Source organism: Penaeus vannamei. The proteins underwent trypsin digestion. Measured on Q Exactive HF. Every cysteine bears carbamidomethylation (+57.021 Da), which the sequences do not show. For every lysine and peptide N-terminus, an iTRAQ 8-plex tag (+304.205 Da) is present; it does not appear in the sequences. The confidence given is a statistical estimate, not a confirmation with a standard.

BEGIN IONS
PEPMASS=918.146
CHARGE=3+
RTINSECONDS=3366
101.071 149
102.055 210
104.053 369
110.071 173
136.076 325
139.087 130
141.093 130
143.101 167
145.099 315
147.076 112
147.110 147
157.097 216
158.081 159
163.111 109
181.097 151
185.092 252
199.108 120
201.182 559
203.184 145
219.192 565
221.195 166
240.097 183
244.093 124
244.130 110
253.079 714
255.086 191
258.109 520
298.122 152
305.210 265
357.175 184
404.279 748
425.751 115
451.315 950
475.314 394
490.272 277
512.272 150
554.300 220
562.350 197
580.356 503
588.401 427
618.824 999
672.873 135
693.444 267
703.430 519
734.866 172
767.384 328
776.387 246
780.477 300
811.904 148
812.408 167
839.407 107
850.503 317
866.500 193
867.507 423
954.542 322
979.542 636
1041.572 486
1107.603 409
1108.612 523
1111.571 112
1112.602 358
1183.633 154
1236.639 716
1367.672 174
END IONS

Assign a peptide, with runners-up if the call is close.
VALDFEQEMTTAASSSSLEK
Estimated confidence: 99%

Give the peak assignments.
451.315 y1
404.279 b1
1236.639 b8
979.542 b6
1108.612 b7 isotope
258.109 EQ internal
703.430 b4
580.356 y2
1041.572 y7
588.401 b3
867.507 y5
1107.603 b7
475.314 b2
104.053 imm M
1112.602 y8
954.542 y6
850.503 b5
780.477 y4
693.444 y3
305.210 intact tag
102.055 imm E
562.350 y2-H2O
240.097 EQ-H2O internal
1367.672 b9
1183.633 y9
101.071 imm Q
425.751 y5-NH3++
244.130 TAA internal

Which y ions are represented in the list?
y1, y2, y3, y4, y5, y6, y7, y8 and y9.

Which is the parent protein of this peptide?
Tyrosine decarboxylase (A0A8F6U9R9), residues 623 to 642 (other genes whose proteins hold it: 5).

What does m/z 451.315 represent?
m/z 451.315 is y1: the last residue (K), charge 1+.